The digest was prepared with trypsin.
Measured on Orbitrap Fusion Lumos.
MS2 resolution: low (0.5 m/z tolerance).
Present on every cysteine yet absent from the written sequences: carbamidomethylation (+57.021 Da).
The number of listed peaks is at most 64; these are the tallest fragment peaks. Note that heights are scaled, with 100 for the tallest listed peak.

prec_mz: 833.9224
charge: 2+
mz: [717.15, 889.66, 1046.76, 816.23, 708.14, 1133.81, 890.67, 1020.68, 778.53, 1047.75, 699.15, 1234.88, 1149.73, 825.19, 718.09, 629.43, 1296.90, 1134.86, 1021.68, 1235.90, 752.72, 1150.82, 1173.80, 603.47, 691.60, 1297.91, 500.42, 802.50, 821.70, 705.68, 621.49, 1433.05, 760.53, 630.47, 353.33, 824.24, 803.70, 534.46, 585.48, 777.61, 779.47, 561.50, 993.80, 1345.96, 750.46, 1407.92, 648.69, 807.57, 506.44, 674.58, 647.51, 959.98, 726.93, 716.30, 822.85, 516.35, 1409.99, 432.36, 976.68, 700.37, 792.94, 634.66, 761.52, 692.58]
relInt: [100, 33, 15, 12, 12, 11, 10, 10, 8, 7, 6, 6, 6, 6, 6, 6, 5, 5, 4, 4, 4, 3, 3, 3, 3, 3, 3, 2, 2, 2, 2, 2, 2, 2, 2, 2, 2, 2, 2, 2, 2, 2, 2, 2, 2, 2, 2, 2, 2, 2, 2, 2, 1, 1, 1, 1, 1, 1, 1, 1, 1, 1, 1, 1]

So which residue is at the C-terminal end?
The residue is lysine (K).

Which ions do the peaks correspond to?
y13(2+) 717.15 | y9 1046.76 | y13-H2O(2+) 708.14 | y10 1133.81 | y9 iso1 1047.75 | y11 1234.88 | prec-H2O(2+) 825.19 | y10 iso1 1134.86 | y14(2+) 752.72 | b6-H2O 603.47 | y7 802.50 | b6 621.49 | y13 1433.05

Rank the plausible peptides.
YAPTTSPFQIEGDIK (confidence 0.99)

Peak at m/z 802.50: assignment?
m/z 802.50 corresponds to y7, i.e. the last 7 residues (QIEGDIK), charge 1+.

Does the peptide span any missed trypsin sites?
None.

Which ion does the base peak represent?
The peak at m/z 717.15 is assigned to y13(2+), which represents the last 13 residues (PTTSPFQIEGDIK), charge 2+.